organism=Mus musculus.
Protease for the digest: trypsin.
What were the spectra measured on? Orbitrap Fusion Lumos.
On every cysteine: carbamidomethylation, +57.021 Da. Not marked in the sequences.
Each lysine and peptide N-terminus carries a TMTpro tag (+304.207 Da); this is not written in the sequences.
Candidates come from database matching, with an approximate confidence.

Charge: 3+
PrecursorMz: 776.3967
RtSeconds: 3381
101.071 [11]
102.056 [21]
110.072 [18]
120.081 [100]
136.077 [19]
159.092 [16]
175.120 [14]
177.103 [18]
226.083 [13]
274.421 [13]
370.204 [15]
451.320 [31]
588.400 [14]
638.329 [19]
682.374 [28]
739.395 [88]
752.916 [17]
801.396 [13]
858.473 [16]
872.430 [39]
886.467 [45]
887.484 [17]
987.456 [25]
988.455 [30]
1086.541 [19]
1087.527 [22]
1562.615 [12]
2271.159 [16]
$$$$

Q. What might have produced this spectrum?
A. FTEGFQNIVDAYGVGSYR
Confidence: near certain, 99%

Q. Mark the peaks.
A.
101.071 imm(Q)
102.056 imm(E)
120.081 imm(F)
136.077 imm(Y)
175.120 y1
638.329 y6
682.374 b3
739.395 b4
801.396 y7
858.473 a5
872.430 y8
886.467 b5
987.456 y9
988.455 y9 iso1
1086.541 y10

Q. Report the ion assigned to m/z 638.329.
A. At m/z 638.329 the ion is y6, which denotes the last 6 residues (GVGSYR), charge 1+.

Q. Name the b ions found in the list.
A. b3, b4 and b5.